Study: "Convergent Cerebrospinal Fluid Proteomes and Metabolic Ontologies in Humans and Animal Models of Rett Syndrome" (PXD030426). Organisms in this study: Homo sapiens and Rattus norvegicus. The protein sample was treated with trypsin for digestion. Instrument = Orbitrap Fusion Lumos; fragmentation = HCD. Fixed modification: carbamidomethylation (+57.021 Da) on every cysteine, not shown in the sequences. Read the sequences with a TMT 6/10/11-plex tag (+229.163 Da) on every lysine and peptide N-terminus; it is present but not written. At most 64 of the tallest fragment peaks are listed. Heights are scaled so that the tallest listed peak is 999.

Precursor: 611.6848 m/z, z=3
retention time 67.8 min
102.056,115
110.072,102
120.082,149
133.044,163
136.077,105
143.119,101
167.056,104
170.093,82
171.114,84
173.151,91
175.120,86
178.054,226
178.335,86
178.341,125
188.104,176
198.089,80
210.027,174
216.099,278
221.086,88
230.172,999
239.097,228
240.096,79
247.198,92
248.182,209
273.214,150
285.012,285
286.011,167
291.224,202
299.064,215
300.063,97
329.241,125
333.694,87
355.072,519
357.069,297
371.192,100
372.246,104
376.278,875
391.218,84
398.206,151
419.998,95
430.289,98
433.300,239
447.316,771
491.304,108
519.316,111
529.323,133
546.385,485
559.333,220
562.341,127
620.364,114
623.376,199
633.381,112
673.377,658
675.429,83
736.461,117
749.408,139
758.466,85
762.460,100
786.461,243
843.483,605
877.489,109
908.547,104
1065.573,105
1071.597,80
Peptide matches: {"VTENLGLDSEVAK": 0.99}
Molecular formula: C74[13C]8H139N17[15N]2O27; Monoisotopic mass: 1832.0297 Da; Error: +1.6 ppm; Intensity explained: 44%; Cleavages seen: 12 of 12; Measured neutral mass: 1832.033 Da
Identified fragments: 376.278 [y1] | 447.316 [y2] | 546.385 [y3] | 675.429 [y4] | 762.460 [y5] | 877.489 [y6] | 329.241 [b1] | 430.289 [b2] | 559.333 [b3] | 673.377 [b4] | 786.461 [b5] | 843.483 [b6] | 1071.597 [b8] | 758.466 [a5] | 102.056 [imm E] | 230.172 [intact tag]